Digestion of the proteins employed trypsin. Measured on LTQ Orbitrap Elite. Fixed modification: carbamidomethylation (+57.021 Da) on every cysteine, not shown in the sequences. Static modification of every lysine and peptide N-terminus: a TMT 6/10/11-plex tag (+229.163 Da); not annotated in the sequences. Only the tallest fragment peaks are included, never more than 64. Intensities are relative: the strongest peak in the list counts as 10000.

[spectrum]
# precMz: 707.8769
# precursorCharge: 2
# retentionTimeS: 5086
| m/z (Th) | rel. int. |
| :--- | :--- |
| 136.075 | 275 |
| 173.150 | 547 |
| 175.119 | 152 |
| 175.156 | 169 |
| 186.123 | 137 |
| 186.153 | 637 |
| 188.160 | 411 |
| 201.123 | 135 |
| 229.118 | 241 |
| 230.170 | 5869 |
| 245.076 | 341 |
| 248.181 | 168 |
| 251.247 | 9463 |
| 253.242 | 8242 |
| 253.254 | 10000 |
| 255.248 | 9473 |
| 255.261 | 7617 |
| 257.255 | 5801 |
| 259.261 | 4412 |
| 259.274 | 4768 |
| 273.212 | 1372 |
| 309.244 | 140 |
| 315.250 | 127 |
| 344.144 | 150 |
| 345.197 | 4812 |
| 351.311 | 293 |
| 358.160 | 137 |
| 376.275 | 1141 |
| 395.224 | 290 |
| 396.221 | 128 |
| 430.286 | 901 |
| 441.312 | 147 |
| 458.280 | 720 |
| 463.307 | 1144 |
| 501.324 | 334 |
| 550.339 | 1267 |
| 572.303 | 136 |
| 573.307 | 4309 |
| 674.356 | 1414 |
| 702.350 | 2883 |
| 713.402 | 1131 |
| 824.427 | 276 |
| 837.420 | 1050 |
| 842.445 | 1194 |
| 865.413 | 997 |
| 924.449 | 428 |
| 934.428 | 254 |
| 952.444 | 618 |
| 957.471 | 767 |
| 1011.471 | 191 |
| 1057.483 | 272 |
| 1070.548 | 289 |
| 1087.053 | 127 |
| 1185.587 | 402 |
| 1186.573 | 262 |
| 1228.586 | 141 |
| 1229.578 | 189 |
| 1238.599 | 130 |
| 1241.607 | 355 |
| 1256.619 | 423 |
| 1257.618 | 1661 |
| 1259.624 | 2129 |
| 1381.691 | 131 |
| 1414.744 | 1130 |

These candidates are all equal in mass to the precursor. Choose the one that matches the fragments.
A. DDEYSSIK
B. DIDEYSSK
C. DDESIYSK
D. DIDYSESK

Candidate B, DIDEYSSK. Looking at matched b and y ions, we get 3 for A, 13 for B, 5 for C and 9 for D.

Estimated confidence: 99%
Annotated peaks:
136.075  Y immonium
230.170  tag ion
345.197  b1
358.160  internal IDE
376.275  y1
430.286  a2
458.280  b2
463.307  y2
550.339  y3
573.307  b3
674.356  a4
702.350  b4
713.402  y4
824.427  y5-18
837.420  a5
842.445  y5
865.413  b5
924.449  a6
934.428  b6-18
952.444  b6
957.471  y6
1070.548  y7
1414.744  parent